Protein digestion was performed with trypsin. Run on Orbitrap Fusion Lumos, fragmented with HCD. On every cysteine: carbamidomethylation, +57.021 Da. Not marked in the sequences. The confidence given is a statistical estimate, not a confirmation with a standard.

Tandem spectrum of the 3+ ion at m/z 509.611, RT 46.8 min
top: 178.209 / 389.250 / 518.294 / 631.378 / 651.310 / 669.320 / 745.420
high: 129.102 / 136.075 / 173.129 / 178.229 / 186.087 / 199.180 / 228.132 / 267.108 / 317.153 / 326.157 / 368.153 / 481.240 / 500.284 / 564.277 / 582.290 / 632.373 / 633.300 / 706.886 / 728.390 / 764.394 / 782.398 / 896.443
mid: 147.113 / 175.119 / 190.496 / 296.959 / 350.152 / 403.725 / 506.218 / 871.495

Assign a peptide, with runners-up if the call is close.
HETLTSLNLEK(gg)K - secure, 99%

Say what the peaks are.
ion	m/z
y1-18	129.10
y1	147.11
internal LN	228.13
b2	267.11
b6-18^2+	326.16
b3-18	350.15
b3	368.15
y2	389.25
b4	481.24
y3-18	500.28
y3	518.29
b5-18	564.28
b5	582.29
y4	631.38
b6-18	651.31
b6	669.32
y5-17	728.39
y5	745.42
b7-18	764.39
b7	782.40
b8	896.44

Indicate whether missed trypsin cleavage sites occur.
None were missed.

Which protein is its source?
Protein FAM162A (FAM162A, Q96A26), residues 129 to 140.